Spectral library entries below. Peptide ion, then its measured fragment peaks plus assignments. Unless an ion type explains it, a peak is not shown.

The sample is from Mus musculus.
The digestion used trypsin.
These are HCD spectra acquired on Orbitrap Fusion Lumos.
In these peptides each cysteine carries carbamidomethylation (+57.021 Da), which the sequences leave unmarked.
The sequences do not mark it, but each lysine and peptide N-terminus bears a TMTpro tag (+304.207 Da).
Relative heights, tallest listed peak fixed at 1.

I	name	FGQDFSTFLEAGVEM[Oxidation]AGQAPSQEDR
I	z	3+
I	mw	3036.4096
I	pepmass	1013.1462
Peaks
(120.081 1.00) <immonium F>
(175.119 0.35) <y(1)>
(249.124 0.08) <TF internal>
(305.215 0.09) <intact tag>
(452.283 0.29) <b(1)>
(637.360 0.12) <b(3)>
(731.334 0.58) <y(6)>
(752.391 0.99) <b(4)>
(802.372 0.23) <y(7)>
(899.465 0.19) <b(5)>
(930.432 0.12) <y(8)>
(968.480 0.24) <b(6)-H2O>
(986.491 0.24) <b(6)>
(987.442 0.09) <y(9)>
(1069.530 0.44) <b(7)-H2O>
(1087.536 0.32) <b(7)>
(1234.608 0.20) <b(8)>
(1270.564 0.40) <y(12)-CH4SO>
(1426.657 0.28) <y(14)-CH4SO>
(1497.691 0.25) <y(15)-CH4SO>
(1626.736 0.11) <y(16)-CH4SO>
(1627.734 0.14) <y(16)-CH4SO iso1>
Estimated confidence: 0.99

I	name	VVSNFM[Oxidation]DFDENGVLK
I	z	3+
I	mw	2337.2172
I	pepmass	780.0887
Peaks
(120.081 0.19) <immonium F>
(305.215 0.18) <intact tag>
(404.283 0.30) <b(1)>
(451.320 1.00) <y(1)>
(503.351 0.23) <b(2)>
(564.404 0.95) <y(2)>
(590.387 0.12) <b(3)>
(663.474 0.14) <y(3)>
(686.421 0.09) <b(4)-H2O>
(704.427 0.35) <b(4)>
(720.493 0.28) <y(4)>
(834.539 0.17) <y(5)>
(851.493 0.19) <b(5)>
(963.578 0.06) <y(6)>
(1061.582 0.07) <y(7)-NH3>
(1078.606 0.10) <y(7)>
Estimated confidence: 0.90

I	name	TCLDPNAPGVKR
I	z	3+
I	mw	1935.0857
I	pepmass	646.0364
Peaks
(158.092 0.04) <y(1)-NH3>
(175.119 0.33) <y(1)>
(283.140 0.05) <PNA internal>
(305.215 0.09) <intact tag>
(389.150 0.04) <CLD internal>
(406.262 0.10) <b(1)>
(430.786 0.09) <y(5) 2+>
(566.294 0.09) <b(2)>
(571.853 1.00) <y(8) 2+>
(679.378 0.07) <b(3)>
(794.405 0.79) <b(4)>
(843.539 0.07) <y(5)-NH3>
(860.566 0.19) <y(5)>
(881.493 0.05) <b(11) 2+>
(881.987 0.09) <b(11) 2+ iso1>
(1076.535 0.04) <b(7)>
(1077.544 0.04) <b(7) iso1>
(1142.698 0.27) <y(8)>
Estimated confidence: 0.99